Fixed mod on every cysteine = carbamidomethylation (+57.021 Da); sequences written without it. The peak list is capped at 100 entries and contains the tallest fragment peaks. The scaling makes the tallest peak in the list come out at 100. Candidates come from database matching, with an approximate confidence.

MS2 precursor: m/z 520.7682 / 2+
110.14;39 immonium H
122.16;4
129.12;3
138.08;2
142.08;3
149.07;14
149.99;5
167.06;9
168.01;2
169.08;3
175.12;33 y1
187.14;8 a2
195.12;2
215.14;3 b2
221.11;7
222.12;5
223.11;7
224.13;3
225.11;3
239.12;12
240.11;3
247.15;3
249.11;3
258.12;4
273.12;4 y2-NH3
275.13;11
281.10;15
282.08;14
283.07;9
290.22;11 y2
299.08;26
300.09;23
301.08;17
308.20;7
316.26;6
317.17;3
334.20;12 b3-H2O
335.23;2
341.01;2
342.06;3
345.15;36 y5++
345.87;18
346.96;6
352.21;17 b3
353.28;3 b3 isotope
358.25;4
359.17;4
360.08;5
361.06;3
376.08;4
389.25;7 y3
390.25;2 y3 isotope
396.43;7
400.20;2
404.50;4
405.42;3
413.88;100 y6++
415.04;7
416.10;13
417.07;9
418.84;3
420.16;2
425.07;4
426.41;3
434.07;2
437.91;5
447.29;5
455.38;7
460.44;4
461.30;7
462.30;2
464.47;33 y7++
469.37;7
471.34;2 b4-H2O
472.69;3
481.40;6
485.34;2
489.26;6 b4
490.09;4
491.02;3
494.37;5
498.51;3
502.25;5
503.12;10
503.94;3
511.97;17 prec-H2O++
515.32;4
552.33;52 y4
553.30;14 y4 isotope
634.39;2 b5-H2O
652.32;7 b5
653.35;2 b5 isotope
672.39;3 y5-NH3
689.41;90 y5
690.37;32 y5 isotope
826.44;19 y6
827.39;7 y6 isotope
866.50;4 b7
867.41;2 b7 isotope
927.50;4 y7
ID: LTHHYVDR
Probability correct: 99%
Next best: none
Mods: none | Monoisotopic mass: 1039.5199 Da | Matched intensity: 57% | Bond coverage: 7 of 7 | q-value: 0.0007 | Order not shown by the fragments: none

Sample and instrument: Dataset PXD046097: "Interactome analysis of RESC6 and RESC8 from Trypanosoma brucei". Taxon: Trypanosoma brucei. Sample details: strain: procyclic form 29-13; material: mitochondrial extract; extract: streptavidin pulldown of biotinylated proteins; genotype: parental (no TurboID). The digest was prepared with trypsin. The peptide ions were fragmented by HCD; the mass spectrometer was Orbitrap Fusion Lumos. Expect fragment mass errors of up to 0.5 m/z.